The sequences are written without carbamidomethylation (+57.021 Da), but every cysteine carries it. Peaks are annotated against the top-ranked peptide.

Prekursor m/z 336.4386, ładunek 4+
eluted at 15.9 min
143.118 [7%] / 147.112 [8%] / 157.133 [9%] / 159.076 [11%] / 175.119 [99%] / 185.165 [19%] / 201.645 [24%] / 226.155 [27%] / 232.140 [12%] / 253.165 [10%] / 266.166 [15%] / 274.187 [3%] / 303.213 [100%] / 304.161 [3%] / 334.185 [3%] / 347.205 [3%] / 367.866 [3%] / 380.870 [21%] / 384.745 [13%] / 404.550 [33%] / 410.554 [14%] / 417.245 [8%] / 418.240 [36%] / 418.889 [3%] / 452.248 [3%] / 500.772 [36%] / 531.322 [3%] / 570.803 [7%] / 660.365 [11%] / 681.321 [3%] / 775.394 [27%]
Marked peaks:
y_2: 303.213
y_1: 175.119
y_3: 418.240
y_8++: 500.772
PK internal: 226.155
y_6: 775.394
y_4++: 266.166
y_11+++: 410.554
y_5: 660.365
GT internal: 159.076
a_2: 157.133
y_10-H2O++: 570.803
y_7++: 452.248
y_8+++: 334.185
y_9+++: 367.866
y_4: 531.322
Assignment: IAGTPKDEIDKR - confident, 99%
PTMs: none
Molecular formula: C57H99N17O20
Error: +0.0 ppm
Explained intensity: 70%
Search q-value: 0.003
Measured neutral mass: 1341.725 Da
Residues whose order the peaks leave open: A2-G3

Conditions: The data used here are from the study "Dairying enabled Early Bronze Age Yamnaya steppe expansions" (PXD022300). Conditions of this sample: organism: Homo sapiens; material: dental calculus (ancient). The sample was digested using trypsin. Measurements were performed with Q Exactive HF as the instrument.